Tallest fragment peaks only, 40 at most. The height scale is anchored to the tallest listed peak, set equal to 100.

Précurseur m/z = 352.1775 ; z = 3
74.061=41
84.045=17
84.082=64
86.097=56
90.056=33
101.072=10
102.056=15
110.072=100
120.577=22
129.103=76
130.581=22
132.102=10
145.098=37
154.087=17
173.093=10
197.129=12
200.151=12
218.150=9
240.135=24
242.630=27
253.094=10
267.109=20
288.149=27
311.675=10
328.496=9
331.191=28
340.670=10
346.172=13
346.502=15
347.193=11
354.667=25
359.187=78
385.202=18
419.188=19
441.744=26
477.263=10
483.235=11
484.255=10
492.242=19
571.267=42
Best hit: RMAPDHEKA
Est. probability: 0.99
Formula: C43H71N15O14S
Theoretical neutral mass: 1053.5026 Da
Error: +7.7 ppm
Bonds covered: 6 of 8
Species: Homo sapiens
What each peak is: {"84.05": "imm E-H2O", "84.08": "imm K-NH3", "90.06": "y_1", "102.06": "imm E", "110.07": "imm H", "218.15": "y_2", "242.63": "y_4 2+", "253.09": "internal DH", "267.11": "internal HE", "288.15": "b_2", "331.19": "a_3", "346.17": "precursor-H2O 3+", "346.50": "precursor-NH3 3+", "347.19": "y_3", "354.67": "b_6 2+", "359.19": "b_3", "419.19": "b_7 2+", "483.24": "b_8 2+", "484.26": "y_4", "571.27": "b_5"}

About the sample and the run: The sample derives from Homo sapiens. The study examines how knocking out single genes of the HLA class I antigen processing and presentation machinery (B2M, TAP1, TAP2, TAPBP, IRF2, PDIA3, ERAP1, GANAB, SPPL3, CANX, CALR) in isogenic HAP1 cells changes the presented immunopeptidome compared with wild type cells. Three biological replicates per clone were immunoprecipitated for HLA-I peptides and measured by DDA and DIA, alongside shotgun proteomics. Undigested sample; no protease applied. Fragmentation by HCD; spectra measured on Q Exactive HF.